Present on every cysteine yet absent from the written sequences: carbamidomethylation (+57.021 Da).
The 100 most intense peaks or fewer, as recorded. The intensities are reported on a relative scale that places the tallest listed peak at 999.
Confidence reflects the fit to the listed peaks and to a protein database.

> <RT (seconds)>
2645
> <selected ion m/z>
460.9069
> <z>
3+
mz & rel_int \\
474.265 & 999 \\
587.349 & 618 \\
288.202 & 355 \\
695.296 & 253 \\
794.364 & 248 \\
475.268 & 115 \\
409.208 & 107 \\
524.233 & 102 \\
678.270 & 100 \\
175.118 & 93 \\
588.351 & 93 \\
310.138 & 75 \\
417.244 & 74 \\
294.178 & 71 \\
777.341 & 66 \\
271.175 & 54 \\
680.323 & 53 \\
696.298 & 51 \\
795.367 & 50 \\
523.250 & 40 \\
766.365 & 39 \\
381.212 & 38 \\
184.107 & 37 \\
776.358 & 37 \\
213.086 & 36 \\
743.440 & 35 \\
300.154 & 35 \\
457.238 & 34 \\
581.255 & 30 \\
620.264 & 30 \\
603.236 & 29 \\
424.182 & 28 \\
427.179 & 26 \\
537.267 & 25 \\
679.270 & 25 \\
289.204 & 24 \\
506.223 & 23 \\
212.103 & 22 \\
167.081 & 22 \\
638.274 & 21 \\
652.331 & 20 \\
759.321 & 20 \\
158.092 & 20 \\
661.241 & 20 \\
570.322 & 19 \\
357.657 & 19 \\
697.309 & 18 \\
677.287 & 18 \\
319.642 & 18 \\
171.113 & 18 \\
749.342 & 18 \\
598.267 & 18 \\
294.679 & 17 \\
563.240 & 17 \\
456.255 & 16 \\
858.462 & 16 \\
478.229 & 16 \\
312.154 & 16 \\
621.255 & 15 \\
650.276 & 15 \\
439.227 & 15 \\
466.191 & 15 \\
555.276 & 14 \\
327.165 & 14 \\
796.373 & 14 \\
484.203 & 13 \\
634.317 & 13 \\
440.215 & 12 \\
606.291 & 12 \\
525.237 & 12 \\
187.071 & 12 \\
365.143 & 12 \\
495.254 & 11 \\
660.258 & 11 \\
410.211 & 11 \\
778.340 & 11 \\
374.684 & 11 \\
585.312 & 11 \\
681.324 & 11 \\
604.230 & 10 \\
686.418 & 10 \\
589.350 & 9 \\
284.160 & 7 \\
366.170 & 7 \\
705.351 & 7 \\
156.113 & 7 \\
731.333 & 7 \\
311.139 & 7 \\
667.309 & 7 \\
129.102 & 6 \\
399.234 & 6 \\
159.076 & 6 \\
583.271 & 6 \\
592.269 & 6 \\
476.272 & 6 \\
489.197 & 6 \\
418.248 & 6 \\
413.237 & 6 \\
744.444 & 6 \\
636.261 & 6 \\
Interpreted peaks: 175.118 -> y1 +R, 288.202 -> y2 +I, 417.244 -> y3 +E, 474.265 -> y4 +G, 587.349 -> y5 +I, 294.178 -> y5 2+, 686.418 -> y6 +V, 743.440 -> y7 +G, 858.462 -> y8 +D, 585.312 -> y11 2+ +PDV, 212.103 -> b2 +NP, 424.182 -> b4 +PD, 523.250 -> b5 +V, 638.274 -> b6 +D, 695.296 -> b7 +G, 794.364 -> b8 +V, 158.092 -> y1-NH3, 271.175 -> y2-NH3, 399.234 -> y3-H2O, 456.255 -> y4-H2O, 457.238 -> y4-NH3, 570.322 -> y5-NH3, 506.223 -> b5-NH3, 620.264 -> b6-H2O, 621.255 -> b6-NH3, 677.287 -> b7-H2O, 678.270 -> b7-NH3, 776.358 -> b8-H2O, 777.341 -> b8-NH3, 184.107 -> a2, 495.254 -> a5, 766.365 -> a8, 159.076 -> internal-GE-CO, 171.113 -> internal-IG, 187.071 -> internal-GE, 213.086 -> internal-PD, 300.154 -> internal-IGE, 310.138 -> internal-PPD, 312.154 -> internal-PDV, 409.208 -> internal-PPDV, 413.237 -> internal-IGEI, 427.179 -> internal-PDVD, 484.203 -> internal-PDVDG, 524.233 -> internal-PPDVD, 581.255 -> internal-PPDVDG, 583.271 -> internal-PDVDGV, 289.204 -> y2 13C, 294.679 -> y5 2+ 13C, 311.139 -> internal-PPD 13C, 410.211 -> internal-PPDV 13C, 418.248 -> y3 13C, 475.268 -> y4 13C, 476.272 -> y4 13C2, 525.237 -> internal-PPDVD 13C, 588.351 -> y5 13C, 589.350 -> y5 13C2, 679.270 -> b7-NH3 13C, 696.298 -> b7 13C, 744.444 -> y7 13C, 778.340 -> b8-NH3 13C, 795.367 -> b8 13C, 796.373 -> b8 13C2
Proposed sequence: NPPDVDGVIGEIR
Conf.: secure, 99%
Not ruled out: none
Modified residues: none
Elemental formula: C59H97N17O21
Mass error: -4.1 ppm
Explained intensity: 88%
Bond coverage: 10 of 12
Organism: Homo sapiens
Precursor neutral mass: 1379.699 Da
Order not fixed by the main ion series: N1-P2, P3-D4

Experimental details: Species: Homo sapiens. The digest was prepared with trypsin. Fragmentation technique: HCD.